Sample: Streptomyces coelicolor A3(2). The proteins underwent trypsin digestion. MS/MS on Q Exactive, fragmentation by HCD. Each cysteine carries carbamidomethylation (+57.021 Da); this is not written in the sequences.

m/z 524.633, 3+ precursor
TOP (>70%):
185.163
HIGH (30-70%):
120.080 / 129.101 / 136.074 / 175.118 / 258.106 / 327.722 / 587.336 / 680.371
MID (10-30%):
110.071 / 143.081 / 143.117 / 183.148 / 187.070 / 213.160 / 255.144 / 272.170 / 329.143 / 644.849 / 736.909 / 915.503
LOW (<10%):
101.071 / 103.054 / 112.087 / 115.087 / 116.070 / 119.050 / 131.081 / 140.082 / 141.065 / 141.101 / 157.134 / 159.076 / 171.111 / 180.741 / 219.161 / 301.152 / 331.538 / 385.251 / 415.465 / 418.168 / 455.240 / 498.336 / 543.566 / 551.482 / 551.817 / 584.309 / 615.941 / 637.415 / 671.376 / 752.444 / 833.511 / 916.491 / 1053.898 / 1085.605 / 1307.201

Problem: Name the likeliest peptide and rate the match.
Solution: VIADAAVYDRLLPR - 99%

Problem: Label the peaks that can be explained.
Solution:
a2	185.163
Y immonium	136.074
y12++	680.371
internal-ADA	258.106
y10++	587.336
y5++	327.722
y1	175.118
internal-AD	187.070
y7-NH3	915.503
internal-ADAA	329.143
y13++	736.909
internal-AA	143.081
b2	213.160
internal-AV-CO	143.117
y2	272.170
y2-NH3	255.144
y11++	644.849
internal-AA-CO	115.087
y9++	551.817
internal-AD-CO	159.076
y9-NH3	1085.605
internal-AV	171.111
y3	385.251
y4	498.336
y5-NH3	637.415
R-NH3 immonium	112.087

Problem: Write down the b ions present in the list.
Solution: b2.

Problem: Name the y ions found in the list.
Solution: y1, y2, y3, y4, y5, y9, y10, y11, y12 and y13.

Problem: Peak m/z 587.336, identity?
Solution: The peak at m/z 587.336 is assigned to y10++, which represents the last 10 residues (AAVYDRLLPR), charge 2+.